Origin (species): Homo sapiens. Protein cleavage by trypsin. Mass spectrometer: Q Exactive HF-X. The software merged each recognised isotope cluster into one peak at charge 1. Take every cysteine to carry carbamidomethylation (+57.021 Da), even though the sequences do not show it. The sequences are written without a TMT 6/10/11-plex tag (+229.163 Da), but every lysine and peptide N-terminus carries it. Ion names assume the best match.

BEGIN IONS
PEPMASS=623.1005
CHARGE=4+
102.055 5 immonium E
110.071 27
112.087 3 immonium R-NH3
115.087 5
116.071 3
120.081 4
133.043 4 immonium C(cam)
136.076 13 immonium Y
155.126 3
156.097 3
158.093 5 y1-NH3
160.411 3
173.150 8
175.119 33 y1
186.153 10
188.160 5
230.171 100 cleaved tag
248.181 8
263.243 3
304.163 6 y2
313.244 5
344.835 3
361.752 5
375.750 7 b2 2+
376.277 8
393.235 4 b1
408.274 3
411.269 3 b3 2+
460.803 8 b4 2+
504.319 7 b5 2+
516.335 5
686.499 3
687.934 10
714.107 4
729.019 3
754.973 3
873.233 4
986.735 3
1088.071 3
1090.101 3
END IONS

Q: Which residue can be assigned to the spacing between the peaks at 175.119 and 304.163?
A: Measured gap 129.044 versus residue mass 129.043: a match to glutamate (E).

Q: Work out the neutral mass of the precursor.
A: Result 2488.373 Da; calc: (m/z − 1.00728) × 4.

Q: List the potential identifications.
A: YKAVSVNEGYKVCER - 0.99

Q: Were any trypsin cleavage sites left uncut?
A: Count: 2. Location: after K2 and K11.

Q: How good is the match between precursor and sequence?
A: That is an error of +0.5 ppm, since the calculated m/z is 623.1002.

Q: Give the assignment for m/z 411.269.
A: The signal at m/z 411.269 is annotated b3 2+: the first 3 residues (YKA), charge 2+.